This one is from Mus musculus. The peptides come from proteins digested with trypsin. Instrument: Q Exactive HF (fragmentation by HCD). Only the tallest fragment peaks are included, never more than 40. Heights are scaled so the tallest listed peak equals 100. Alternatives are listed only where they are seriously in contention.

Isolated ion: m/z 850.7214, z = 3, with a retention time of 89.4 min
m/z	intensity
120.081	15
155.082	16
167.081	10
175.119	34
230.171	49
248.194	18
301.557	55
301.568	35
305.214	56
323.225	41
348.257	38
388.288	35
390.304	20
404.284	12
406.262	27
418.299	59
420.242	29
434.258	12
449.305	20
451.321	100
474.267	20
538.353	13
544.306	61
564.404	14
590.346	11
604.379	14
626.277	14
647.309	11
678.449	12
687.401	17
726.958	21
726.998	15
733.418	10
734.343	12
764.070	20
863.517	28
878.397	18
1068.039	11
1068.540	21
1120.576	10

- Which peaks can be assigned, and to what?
  305.214  whole tag
390.304  a1
418.299  b1
451.321  y1
564.404  y2
604.379  b2
678.449  y3
733.418  b3
1120.576  y7-H3PO4

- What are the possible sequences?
  [TMTpro]-LWES[Phospho]M[Oxidation]ERS[Phospho]DEENLK[TMTpro] (secure)

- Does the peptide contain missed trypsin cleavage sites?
  Count: 1. Location: after R7.

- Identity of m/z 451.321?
  m/z 451.321: y1, the last residue (K), charge 1+.